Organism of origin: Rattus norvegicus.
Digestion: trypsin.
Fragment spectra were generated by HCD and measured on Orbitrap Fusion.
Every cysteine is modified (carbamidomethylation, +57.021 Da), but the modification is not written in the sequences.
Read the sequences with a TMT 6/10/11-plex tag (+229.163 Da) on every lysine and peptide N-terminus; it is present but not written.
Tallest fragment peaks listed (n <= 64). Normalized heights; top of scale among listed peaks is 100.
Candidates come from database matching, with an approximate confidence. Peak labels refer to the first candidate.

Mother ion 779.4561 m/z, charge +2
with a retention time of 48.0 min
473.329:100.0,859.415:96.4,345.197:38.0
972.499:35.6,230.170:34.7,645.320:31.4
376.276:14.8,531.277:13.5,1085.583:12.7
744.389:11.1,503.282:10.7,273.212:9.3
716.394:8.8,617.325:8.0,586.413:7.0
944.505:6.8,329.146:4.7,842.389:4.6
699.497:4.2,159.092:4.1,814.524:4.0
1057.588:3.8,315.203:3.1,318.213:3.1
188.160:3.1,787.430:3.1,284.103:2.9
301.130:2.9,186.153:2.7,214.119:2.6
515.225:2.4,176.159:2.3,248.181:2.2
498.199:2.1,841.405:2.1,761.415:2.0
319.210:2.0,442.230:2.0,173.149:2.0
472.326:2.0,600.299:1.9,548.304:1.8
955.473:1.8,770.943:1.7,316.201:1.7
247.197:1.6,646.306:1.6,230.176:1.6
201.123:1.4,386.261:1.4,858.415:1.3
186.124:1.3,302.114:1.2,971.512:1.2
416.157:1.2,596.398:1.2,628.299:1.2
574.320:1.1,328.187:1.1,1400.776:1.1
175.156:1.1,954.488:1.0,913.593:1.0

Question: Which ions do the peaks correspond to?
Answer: immonium W = 159.092; int(NV-CO) = 186.124; int(NV) = 214.119; intact tag = 230.170; int(WN) = 301.130; int(VDL) = 328.187; int(NVD) = 329.146; b1 = 345.197; y1 = 376.276; int(NVDL) = 442.230; y2 = 473.329; a2 = 503.282; int(WNVD) = 515.225; b2 = 531.277; y3 = 586.413; a3 = 617.325; b3-NH3 = 628.299; b3 = 645.320; y4 = 699.497; a4 = 716.394; b4 = 744.389; parent-NH3++ = 770.943; y5 = 814.524; b5-H2O = 841.405; b5-NH3 = 842.389; b5 = 859.415; y6 = 913.593; a6 = 944.505; b6-H2O = 954.488; b6-NH3 = 955.473; b6 = 972.499; a7 = 1057.588; b7 = 1085.583

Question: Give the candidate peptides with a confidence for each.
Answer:
  DWNVDLIPK | very strong, 99%

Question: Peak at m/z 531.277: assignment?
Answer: m/z 531.277, ion b2, the first 2 residues (DW), charge 1+.

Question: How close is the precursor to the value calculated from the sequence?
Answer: Taking 779.4557 as the calculated m/z, the error equals +0.5 ppm.

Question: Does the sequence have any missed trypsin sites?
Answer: Count: 0.